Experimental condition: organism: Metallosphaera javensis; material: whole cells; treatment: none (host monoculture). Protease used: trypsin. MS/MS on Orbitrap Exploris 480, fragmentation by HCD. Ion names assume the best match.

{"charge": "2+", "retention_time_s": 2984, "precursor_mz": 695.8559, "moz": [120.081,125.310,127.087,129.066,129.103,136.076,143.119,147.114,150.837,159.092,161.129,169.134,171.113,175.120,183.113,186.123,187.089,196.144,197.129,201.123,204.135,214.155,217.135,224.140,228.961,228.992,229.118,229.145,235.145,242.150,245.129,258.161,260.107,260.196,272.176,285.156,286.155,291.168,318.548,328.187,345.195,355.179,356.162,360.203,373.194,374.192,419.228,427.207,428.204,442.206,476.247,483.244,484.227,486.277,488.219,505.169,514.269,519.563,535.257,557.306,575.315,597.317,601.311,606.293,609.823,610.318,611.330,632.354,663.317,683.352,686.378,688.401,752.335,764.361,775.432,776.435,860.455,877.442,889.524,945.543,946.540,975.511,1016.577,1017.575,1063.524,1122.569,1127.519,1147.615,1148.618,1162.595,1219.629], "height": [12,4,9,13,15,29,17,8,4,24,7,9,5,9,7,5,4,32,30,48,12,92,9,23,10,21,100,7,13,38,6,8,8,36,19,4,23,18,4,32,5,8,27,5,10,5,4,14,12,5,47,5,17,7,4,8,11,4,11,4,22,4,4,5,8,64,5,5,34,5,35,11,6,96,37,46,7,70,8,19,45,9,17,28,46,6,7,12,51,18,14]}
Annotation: -
Interpretation: no confident match
Neutral mass: 1389.697 Da